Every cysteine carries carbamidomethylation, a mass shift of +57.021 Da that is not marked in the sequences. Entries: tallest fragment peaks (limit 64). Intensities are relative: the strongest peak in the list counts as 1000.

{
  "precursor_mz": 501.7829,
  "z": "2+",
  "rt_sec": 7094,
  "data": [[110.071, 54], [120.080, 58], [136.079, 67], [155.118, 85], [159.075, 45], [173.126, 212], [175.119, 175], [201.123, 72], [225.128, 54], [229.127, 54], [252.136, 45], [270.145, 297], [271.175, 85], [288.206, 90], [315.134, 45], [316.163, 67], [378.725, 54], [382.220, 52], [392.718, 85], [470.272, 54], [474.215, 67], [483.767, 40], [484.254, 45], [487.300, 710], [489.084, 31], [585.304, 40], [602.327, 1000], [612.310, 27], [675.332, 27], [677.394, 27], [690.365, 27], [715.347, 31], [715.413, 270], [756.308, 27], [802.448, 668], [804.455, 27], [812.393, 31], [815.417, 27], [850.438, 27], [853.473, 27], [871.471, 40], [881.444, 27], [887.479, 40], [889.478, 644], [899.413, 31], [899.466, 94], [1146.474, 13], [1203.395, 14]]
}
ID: LSSIDAQLR (very high)
Modified residues: none
Molecular formula: C42H75N13O15
Theoretical neutral mass: 1001.5506 Da
Intensity explained: 76%
Bond coverage: 7 of 8
Measured neutral mass: 1001.551 Da
Ions assigned: {"173.126": "a2", "175.119": "y1", "201.123": "b2", "270.145": "b3-H2O", "271.175": "y2-NH3", "288.206": "y2", "392.718": "y7-H2O++", "470.272": "y4-NH3", "487.300": "y4", "585.304": "y5-NH3", "602.327": "y5", "715.413": "y6", "802.448": "y7", "871.471": "y8-H2O", "889.478": "y8"}

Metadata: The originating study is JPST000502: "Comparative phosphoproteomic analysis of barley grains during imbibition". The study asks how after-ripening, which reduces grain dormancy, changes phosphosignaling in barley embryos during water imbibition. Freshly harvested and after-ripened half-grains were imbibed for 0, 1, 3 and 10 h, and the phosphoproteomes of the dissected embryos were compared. Sample conditions: organism: Hordeum vulgare; strain: Golden Promise; material: embryo; extract: phosphopeptide enrichment (HAMMOC, titania). Proteins were subjected to digestion with trypsin. What were the spectra measured on? TripleTOF 5600.